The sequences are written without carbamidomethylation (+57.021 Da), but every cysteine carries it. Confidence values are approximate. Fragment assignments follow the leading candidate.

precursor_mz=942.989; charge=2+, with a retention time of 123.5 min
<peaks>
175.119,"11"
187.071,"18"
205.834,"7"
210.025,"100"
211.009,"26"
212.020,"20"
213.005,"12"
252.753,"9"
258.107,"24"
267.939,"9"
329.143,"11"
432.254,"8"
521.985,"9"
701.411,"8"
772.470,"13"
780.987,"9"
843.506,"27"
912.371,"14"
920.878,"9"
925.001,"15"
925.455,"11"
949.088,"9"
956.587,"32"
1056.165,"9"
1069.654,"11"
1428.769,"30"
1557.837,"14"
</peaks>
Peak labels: y1 = 175.119; y3 = 432.254; y6 = 772.470; y7 = 843.506; y8 = 956.587; y9 = 1069.654; y12 = 1428.769; b2 = 187.071; b3 = 258.107; b4 = 329.143; b9-NH3 = 912.371
Assignment: GEAAQDDEILANIIKER
Confidence: secure
Chemical formula: C79H133N23O30
Theoretical neutral mass: 1883.9589 Da
Matched intensity: 42%
Bonds covered: 10 of 16
Measured neutral mass: 1883.963 Da
Residues the ladder does not order: G1-E2, D6-E8, N12-I14, K15-E16

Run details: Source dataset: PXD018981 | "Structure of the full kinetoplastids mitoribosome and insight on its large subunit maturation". Species in the dataset: Leishmania tarentolae and Trypanosoma cruzi cruzi. The protease here was trypsin. MS/MS acquired on Q Exactive.